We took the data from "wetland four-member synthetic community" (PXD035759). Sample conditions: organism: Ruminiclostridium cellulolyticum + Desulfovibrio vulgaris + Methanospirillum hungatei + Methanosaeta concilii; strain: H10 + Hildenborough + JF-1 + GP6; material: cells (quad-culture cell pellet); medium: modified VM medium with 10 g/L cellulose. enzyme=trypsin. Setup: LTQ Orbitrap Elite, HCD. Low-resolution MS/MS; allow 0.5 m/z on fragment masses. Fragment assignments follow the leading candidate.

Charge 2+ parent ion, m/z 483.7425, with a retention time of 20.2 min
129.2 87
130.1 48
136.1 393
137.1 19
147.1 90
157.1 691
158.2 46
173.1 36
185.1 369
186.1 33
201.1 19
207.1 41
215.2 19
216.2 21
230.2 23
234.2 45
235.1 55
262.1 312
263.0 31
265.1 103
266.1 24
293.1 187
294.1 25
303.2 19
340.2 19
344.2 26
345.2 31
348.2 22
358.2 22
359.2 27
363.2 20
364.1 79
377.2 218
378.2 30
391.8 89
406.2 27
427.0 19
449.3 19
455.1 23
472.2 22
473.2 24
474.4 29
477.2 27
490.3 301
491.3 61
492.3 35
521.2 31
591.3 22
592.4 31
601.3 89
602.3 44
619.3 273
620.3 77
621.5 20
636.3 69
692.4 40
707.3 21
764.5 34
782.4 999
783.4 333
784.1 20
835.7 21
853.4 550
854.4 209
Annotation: {"147.1": "y1", "262.1": "y2", "377.2": "y3", "490.3": "y4", "619.3": "y5", "782.4": "y6", "391.8": "y6(2+)", "853.4": "y7", "185.1": "b2", "348.2": "b3", "477.2": "b4", "129.2": "y1-H2O", "359.2": "y3-H2O", "472.2": "y4-H2O", "601.3": "y5-H2O", "764.5": "y6-H2O", "157.1": "a2", "136.1": "Imm-Y", "378.2": "y3 M+1", "491.3": "y4 M+1", "620.3": "y5 M+1", "783.4": "y6 M+1", "854.4": "y7 M+1"}
Peptide: LAYEIDDK
Probability correct: 0.99
Molecular formula: C43H67N9O16
Calculated monoisotopic mass: 965.4706 Da
Share of listed intensity explained: 78%
Protein match: Small ribosomal subunit protein bS6 (rpsF, B8I3W6)
Taxon: Ruminiclostridium cellulolyticum
Stretches of unproven order: none